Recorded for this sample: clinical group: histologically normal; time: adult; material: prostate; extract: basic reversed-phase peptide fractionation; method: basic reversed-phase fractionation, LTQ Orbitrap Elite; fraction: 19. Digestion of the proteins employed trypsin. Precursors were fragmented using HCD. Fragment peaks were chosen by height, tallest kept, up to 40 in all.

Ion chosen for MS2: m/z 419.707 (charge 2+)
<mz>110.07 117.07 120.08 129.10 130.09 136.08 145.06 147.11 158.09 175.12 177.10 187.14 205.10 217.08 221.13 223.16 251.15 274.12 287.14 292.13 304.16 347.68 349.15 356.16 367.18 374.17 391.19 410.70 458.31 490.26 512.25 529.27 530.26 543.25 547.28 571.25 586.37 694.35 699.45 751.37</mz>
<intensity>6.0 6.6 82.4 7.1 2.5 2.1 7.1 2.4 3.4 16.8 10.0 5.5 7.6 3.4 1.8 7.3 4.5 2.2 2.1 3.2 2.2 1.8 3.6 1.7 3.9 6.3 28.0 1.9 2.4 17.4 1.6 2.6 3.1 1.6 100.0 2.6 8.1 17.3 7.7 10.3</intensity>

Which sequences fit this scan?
{"SGFGVSER": "85%", "SGFGVSQ(deam)R": "5%"}
Another sequence also explains some of the peaks.

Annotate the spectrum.
175.12 [y1], 304.16 [y2], 391.19 [y3], 490.26 [y4], 547.28 [y5], 694.35 [y6], 347.68 [y6²⁺], 751.37 [y7], 145.06 [b2], 292.13 [b3], 349.15 [b4], 158.09 [y1-NH3], 287.14 [y2-NH3], 374.17 [y3-NH3], 529.27 [y5-H2O], 530.26 [y5-NH3], 367.18 [y7-H2O²⁺], 274.12 [b3-H2O], 117.07 [a2], 410.70 [precursor-H2O²⁺], 177.10 [int(GF-CO)], 205.10 [int(GF)], 217.08 [int(SE)], 120.08 [imm(F)]

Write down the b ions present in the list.
b2, b3 and b4.